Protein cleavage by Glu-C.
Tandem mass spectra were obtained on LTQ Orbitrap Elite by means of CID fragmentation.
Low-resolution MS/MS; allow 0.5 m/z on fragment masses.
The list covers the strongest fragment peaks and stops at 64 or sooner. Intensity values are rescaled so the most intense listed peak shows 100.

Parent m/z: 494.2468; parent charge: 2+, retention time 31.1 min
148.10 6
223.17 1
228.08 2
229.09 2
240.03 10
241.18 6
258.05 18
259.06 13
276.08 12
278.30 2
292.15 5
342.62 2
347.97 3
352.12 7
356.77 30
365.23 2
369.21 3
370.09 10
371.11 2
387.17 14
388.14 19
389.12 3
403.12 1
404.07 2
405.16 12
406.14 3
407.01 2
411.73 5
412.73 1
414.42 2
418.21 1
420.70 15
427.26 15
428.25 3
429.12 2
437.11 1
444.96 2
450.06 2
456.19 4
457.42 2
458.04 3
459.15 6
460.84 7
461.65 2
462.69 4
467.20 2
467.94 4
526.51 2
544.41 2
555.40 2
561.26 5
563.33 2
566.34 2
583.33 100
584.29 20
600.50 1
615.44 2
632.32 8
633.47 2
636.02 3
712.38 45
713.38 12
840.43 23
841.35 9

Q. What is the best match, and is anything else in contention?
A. RAQAGVEQE
How sure: very high

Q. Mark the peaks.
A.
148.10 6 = y1
223.17 1 = unknown
228.08 2 = unknown
229.09 2 = unknown
240.03 10 = unknown
241.18 6 = unknown
258.05 18 = y2-H2O
259.06 13 = unknown
276.08 12 = y2
278.30 2 = unknown
292.15 5 = unknown
342.62 2 = unknown
347.97 3 = unknown
352.12 7 = unknown
356.77 30 = b7^2
365.23 2 = unknown
369.21 3 = unknown
370.09 10 = unknown
371.11 2 = unknown
387.17 14 = y3-H2O
388.14 19 = y3-NH3
389.12 3 = y3-NH3+i
403.12 1 = unknown
404.07 2 = unknown
405.16 12 = y3
406.14 3 = y3+i
407.01 2 = unknown
411.73 5 = unknown
412.73 1 = unknown
414.42 2 = unknown
418.21 1 = unknown
420.70 15 = b8^2
427.26 15 = b4
428.25 3 = b4+i
429.12 2 = unknown
437.11 1 = unknown
444.96 2 = unknown
450.06 2 = unknown
456.19 4 = unknown
457.42 2 = unknown
458.04 3 = unknown
459.15 6 = unknown
460.84 7 = unknown
461.65 2 = unknown
462.69 4 = unknown
467.20 2 = unknown
467.94 4 = unknown
526.51 2 = unknown
544.41 2 = unknown
555.40 2 = unknown
561.26 5 = y5
563.33 2 = unknown
566.34 2 = b6-NH3
583.33 100 = b6
584.29 20 = b6+i
600.50 1 = unknown
615.44 2 = unknown
632.32 8 = y6
633.47 2 = y6+i
636.02 3 = unknown
712.38 45 = b7
713.38 12 = b7+i
840.43 23 = b8
841.35 9 = b8+i

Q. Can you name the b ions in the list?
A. b4, b6, b7 and b8.

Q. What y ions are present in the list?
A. y1, y2, y3, y5 and y6.

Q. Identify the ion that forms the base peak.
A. Peak at m/z 583.33, assigned b6: the first 6 residues (RAQAGV), charge 1+.